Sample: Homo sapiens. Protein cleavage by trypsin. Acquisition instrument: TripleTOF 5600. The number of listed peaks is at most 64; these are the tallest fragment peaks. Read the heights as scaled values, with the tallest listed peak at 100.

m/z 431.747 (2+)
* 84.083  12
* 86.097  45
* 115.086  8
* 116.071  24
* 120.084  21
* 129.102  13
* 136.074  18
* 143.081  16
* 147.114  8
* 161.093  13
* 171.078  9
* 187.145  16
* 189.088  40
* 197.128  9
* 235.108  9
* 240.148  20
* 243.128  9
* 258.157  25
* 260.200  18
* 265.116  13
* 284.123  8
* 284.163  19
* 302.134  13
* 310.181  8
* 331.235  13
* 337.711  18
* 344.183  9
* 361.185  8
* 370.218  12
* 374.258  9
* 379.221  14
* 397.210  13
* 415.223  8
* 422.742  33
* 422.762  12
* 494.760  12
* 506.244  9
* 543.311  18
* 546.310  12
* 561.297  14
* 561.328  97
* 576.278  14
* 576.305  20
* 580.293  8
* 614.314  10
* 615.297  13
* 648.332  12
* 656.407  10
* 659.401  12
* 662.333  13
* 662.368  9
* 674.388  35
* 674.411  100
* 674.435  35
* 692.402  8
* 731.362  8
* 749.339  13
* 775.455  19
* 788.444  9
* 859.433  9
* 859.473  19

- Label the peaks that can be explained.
  147.114 y1, 260.200 y2, 331.235 y3, 561.328 y5, 674.411 y6, 337.711 y6++, 775.455 y7, 189.088 b2, 129.102 y1-H2O, 543.311 y5-H2O, 656.407 y6-H2O, 171.078 b2-H2O, 284.163 b3-H2O, 161.093 a2, 422.742 p-H2O++, 302.134 ETA internal, 344.183 TIE internal, 415.223 IETA internal, 86.097 imm L/I

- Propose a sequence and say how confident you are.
  STIETALK - 99%

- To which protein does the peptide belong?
  Translational activator of cytochrome c oxidase 1 (TACO1, Q9BSH4), residues 120 to 127.